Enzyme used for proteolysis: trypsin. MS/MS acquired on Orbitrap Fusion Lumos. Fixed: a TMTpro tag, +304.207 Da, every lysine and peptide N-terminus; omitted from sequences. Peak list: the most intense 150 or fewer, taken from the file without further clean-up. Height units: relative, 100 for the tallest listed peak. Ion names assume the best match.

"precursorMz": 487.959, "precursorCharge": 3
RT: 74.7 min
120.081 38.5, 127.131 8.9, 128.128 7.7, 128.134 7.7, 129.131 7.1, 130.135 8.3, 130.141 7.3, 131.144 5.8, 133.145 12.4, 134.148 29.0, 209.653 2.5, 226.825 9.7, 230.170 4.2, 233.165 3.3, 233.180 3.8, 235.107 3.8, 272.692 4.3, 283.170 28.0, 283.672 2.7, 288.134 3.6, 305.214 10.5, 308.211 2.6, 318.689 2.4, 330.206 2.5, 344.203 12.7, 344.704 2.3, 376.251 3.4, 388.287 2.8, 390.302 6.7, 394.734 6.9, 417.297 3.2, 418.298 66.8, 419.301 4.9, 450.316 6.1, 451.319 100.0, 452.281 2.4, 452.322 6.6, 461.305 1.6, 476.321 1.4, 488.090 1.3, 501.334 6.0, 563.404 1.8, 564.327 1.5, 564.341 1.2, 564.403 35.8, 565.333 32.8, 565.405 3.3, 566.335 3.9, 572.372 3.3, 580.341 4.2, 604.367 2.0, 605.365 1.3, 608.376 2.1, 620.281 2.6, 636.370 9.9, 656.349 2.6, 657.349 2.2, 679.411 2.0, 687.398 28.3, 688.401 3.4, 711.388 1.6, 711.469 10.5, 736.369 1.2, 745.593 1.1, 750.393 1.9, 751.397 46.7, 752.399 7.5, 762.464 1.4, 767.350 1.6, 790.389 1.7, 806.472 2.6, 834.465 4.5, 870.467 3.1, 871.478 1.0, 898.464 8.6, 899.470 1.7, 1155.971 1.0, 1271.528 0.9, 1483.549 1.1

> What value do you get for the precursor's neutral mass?
Multiplying (m/z − 1.00728) by 3 gives a neutral mass of 1460.855 Da.

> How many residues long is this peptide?
Residue count: 7.

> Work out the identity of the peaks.
120.081 immonium F | 127.131 reporter ion | 128.128 reporter ion | 128.134 reporter ion | 129.131 reporter ion | 130.135 reporter ion | 130.141 reporter ion | 131.144 reporter ion | 133.145 reporter ion | 134.148 reporter ion | 305.214 whole tag | 390.302 a1 | 418.298 b1 | 419.301 b1 isotope | 451.319 y1 | 452.322 y1 isotope | 501.334 b2-CH4SO | 564.403 y2 | 565.333 b2 | 565.405 y2 isotope | 566.335 b2 isotope | 572.372 b3-CH4SO | 608.376 a3 | 636.370 b3 | 687.398 b4-CH4SO | 688.401 b4-CH4SO isotope | 711.469 y3 | 751.397 b4 | 752.399 b4 isotope | 834.465 b5-CH4SO | 870.467 a5 | 898.464 b5 | 899.470 b5 isotope

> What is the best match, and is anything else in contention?
#1 LM(ox)ADFLK (confidence 99%)